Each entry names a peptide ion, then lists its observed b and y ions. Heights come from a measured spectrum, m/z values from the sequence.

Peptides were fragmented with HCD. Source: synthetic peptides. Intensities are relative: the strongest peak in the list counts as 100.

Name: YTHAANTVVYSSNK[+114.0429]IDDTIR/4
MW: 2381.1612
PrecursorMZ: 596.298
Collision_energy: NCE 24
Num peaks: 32
175.119 3 y1
288.203 2 y2
380.175 10 b7++
389.251 5 y3
402.177 1 b3
429.709 11 b8++
473.214 2 b4
475.904 2 y11+++
479.243 4 b9++
487.767 2 y7++
504.278 10 y4
508.927 5 y12+++
544.251 3 b5
544.788 5 y8++
588.304 16 y9++
619.305 29 y5
631.820 42 y10++
658.294 7 b6
704.828 7 b13++
713.352 79 y11++
732.389 16 y6
759.342 50 b7
762.886 100 y12++
812.420 5 y13++
825.897 4 b14++
858.410 24 b8
957.479 9 b9
974.527 6 y7
1088.569 3 y8
1175.601 4 y9
1262.634 5 y10
1425.697 1 y11

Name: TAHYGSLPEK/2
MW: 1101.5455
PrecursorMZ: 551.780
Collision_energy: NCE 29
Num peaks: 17
147.113 13 y1
173.092 3 b2
276.155 2 y2
310.151 37 b3
373.208 32 y3
465.738 100 y8++
473.214 5 b4
486.292 1 y4
501.256 11 y9++
530.236 2 b5
573.324 1 y5
617.268 3 b6
630.346 25 y6
730.352 13 b7
793.409 40 y7
930.468 7 y8
956.447 7 b9

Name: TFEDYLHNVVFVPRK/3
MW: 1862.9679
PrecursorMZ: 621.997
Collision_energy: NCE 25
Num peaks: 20
249.123 19 b2
323.705 2 y5++
373.240 2 y6++
378.166 2 b3
400.267 9 y3
499.335 4 y4
510.725 3 b8++
548.325 4 y9++
560.259 10 b9++
604.867 5 y10++
609.793 3 b10++
646.404 23 y5
686.398 7 y11++
743.912 21 y12++
745.472 10 y6
808.433 100 y13++
881.967 7 y14++
958.583 3 y8
1119.510 6 b9
1218.579 1 b10